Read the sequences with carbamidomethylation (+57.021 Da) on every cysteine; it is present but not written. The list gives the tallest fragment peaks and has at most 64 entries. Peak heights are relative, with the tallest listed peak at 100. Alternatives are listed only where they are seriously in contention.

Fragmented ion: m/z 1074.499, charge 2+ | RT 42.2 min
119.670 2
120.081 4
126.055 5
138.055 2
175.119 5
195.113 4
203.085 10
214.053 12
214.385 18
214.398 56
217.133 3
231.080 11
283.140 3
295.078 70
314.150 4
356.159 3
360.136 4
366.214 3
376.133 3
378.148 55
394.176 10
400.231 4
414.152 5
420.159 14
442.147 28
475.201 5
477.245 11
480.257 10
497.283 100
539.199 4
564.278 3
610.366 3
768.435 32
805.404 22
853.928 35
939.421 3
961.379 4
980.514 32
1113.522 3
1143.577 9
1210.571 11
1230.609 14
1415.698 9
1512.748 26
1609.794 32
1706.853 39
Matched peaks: y1 +R 175.119, y3 +PQ 400.231, y4 +P 497.283, y5 +L 610.366, y7 +SA 768.435, y9 +PD 980.514, y10 +Y 1143.577, y11 +S 1230.609, y13 +GQ 1415.698, y14 +P 1512.748, y15 +P 1609.794, y15++ 805.404, y16 +P 1706.853, y16++ 853.928, b2 +M(ox)M(ox) 295.078, b3 +F 442.147, b4 +P 539.199, y4-NH3 480.257, b2-CH4SO 231.080, b3-CH4SO 378.148, b4-CH4SO 475.201, a3 414.152, internal PP 195.113, internal PGQ 283.140, internal PPPGQ 477.245, internal PPPGQS 564.278, imm F 120.081
Hits: {"M(ox)M(ox)FPPPGQSYPDSALPPQR": 0.99}
Calculated mass: 2146.9816 Da | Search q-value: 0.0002 | Measured neutral mass: 2146.983 Da

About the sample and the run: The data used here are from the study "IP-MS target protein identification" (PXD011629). Sample conditions: material: SDS-PAGE gel band of immunoprecipitate; treatment: immunoprecipitation with monoclonal antibody; extract: antibody pull-down, in-gel digest. Digestion: trypsin. The peptide ions were fragmented by HCD.